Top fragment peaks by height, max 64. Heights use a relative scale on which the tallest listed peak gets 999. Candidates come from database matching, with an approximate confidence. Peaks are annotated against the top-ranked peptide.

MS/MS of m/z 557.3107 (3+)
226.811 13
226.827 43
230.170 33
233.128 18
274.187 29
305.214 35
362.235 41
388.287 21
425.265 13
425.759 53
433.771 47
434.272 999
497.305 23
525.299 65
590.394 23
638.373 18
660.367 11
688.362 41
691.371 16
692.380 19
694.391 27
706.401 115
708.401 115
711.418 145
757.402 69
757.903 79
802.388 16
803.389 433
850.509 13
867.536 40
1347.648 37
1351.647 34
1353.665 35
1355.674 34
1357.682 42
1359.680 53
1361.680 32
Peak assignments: {"y4^2+": 434.272, "b4": 803.389, "b2": 525.299, "y4-NH3^2+": 425.759, "b3": 688.362, "b1": 362.235, "y4": 867.536, "cleaved tag": 305.214, "y2-NH3": 590.394, "a2": 497.305, "y4-NH3": 850.509, "a3": 660.367}
Interpretation: [TMTpro]-GYYDPYK[TMTpro]R
Conf.: almost certain
Modified residues: a TMTpro tag on the N-terminus and a TMTpro tag on K7; Calculated monoisotopic mass: 1668.9121 Da; Mass error: -1.1 ppm; Matched intensity: 62%; Bond coverage: 4 of 7; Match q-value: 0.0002; Protein's organism: Bdellovibrio bacteriovorus; Precursor neutral mass: 1668.910 Da; Order not fixed by the main ion series: P5-R8

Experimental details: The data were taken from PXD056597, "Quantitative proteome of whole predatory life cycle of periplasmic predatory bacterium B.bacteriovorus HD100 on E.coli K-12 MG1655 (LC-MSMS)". Source organism: Bdellovibrio bacteriovorus HD100. Conditions of this sample: strain: HD100 and K-12 MG1655; material: cell pellet; genotype: wild type; medium: Ca/HEPES buffer. For digestion, trypsin was used. Instrument used: Orbitrap Fusion Lumos.